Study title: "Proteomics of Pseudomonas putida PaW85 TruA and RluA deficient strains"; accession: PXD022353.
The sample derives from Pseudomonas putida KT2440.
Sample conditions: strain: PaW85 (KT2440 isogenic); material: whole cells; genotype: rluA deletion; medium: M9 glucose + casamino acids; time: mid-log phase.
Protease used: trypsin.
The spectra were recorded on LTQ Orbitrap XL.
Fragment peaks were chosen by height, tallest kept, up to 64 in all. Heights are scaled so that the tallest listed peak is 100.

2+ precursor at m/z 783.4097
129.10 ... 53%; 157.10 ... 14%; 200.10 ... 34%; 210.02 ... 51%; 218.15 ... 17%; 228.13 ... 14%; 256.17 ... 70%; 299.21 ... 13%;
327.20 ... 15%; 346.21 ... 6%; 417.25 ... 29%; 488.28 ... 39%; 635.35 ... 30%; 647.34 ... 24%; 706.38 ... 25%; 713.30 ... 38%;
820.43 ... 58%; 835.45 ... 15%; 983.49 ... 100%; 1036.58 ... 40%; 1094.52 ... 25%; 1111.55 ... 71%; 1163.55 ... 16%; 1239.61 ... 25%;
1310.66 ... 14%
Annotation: 218.15 -> y2; 346.21 -> y3; 417.25 -> y4; 488.28 -> y5; 635.35 -> y6; 706.38 -> y7; 820.43 -> y8; 983.49 -> y9; 1111.55 -> y10; 1239.61 -> y11; 1310.66 -> y12; 157.10 -> b2; 256.17 -> b3; 327.20 -> b4; 1094.52 -> y10-17; 129.10 -> a2; 299.21 -> a4; 200.10 -> AQ internal; 228.13 -> GVA internal
What it could be:
1) VGVAQQYNAFAAQAK, 0.99
Mods: none
Error: +3.2 ppm
Bonds covered: 12 of 14
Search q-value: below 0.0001
Source protein: DUF4197 domain-containing protein (PP_1518, Q88MQ2)
Species: Pseudomonas putida
Observed mass: 1564.805 Da
Order taken from the database: V1-G2, A14-K15